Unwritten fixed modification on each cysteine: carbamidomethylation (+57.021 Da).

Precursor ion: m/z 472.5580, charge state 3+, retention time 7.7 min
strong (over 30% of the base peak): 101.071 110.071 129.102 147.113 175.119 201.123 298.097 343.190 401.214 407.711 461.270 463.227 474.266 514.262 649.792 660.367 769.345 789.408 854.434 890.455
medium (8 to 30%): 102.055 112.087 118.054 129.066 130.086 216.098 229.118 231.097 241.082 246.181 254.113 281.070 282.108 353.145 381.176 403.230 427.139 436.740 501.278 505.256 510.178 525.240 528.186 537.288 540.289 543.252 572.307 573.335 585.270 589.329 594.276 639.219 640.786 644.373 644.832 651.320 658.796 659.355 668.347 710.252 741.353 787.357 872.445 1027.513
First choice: VECHTEAQSQVK
Est. probability: 0.99
Formula: C57H94N18O22S
Calculated monoisotopic mass: 1414.6511 Da
Cleavages seen: 10 of 11
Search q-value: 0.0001
From protein: Xin actin-binding repeat-containing protein 1 (XIRP1, Q702N8)
Species: Homo sapiens
Order taken from the database: S9-Q10
Peak annotations: 147.11 (y1) | 246.18 (y2) | 461.27 (y4) | 589.33 (y5) | 660.37 (y6) | 789.41 (y7) | 890.46 (y8) | 1027.51 (y9) | 514.26 (y9^2+) | 594.28 (y10^2+) | 658.80 (y11^2+) | 229.12 (b2) | 129.10 (y1-H2O) | 130.09 (y1-NH3) | 572.31 (y5-NH3) | 872.45 (y8-H2O) | 505.26 (y9-H2O^2+) | 585.27 (y10-H2O^2+) | 649.79 (y11-H2O^2+) | 201.12 (a2) | 427.14 (int ECH) | 528.19 (int ECHT) | 101.07 (immonium Q) | 102.06 (immonium E) | 110.07 (immonium H)

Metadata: The biological material was derived from Homo sapiens. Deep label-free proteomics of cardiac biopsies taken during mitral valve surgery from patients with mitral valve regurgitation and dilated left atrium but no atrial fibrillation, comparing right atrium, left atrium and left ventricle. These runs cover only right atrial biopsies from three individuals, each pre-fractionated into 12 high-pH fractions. Conditions of this sample: material: right atrium biopsy; clinical group: mitral valve regurgitation; fraction: 2. Proteins were subjected to digestion with trypsin. Spectra from Q Exactive, fragmentation method HCD.